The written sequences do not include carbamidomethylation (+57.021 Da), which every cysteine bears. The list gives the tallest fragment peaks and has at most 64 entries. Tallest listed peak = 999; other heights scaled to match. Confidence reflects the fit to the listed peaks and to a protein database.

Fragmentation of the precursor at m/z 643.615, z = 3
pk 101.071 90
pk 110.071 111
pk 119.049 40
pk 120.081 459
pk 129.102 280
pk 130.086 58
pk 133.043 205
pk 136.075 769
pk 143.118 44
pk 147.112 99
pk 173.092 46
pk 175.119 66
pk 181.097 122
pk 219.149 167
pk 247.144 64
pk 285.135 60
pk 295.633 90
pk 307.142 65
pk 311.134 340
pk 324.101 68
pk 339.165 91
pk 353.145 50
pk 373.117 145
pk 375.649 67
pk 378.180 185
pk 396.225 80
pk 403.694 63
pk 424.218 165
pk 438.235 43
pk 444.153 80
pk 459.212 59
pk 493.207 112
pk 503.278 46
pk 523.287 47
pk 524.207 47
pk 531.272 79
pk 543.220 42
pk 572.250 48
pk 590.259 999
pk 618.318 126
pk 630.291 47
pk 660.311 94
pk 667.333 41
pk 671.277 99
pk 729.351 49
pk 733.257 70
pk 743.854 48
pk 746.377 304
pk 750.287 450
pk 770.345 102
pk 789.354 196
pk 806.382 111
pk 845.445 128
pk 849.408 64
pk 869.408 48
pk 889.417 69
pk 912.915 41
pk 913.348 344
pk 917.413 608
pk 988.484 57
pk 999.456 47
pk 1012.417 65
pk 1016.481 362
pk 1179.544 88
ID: FVFHQ(+0.98)EQVYCPDCAK
Chance of being right: 98%
Lower-ranked matches: nothing close
Elemental formula: C86H121N21O26S2
Calculated monoisotopic mass: 1927.8233 Da
Residues whose order the peaks leave open: F1-V2, F3-H4, C13-A14
Assigned peaks:
mz,ion
101.071,Q immonium
110.071,H immonium
120.081,F immonium
129.102,y1-H2O+
130.086,y1-NH3+
133.043,C(cam) immonium
136.075,Y immonium
147.112,y1+
219.149,a2+
247.144,b2+
285.135,FH internal
295.633,y5++
324.101,YC internal
373.117,CPD internal
375.649,y6++
378.180,y3+
444.153,PDCA internal
459.212,b7++
493.207,y4+
503.278,a4+
524.207,HQ(+0.98)EQ internal
531.272,b4+
543.220,FHQ(+0.98)E internal
572.250,y5-H2O+
590.259,y5+
660.311,b5+
733.257,y6-NH3+
750.287,y6+
789.354,b6+
889.417,a7+
913.348,y7+
917.413,b7+
988.484,a8+
999.456,b8-NH3+
1012.417,y8+
1016.481,b8+
1179.544,b9+

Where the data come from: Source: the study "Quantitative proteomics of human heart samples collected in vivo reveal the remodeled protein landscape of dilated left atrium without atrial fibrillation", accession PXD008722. The analysed material came from Homo sapiens. Conditions of this sample: material: right atrium biopsy; clinical group: mitral valve regurgitation; fraction: 11. Proteins were proteolysed with trypsin. Fragment spectra were generated by HCD and measured on Q Exactive.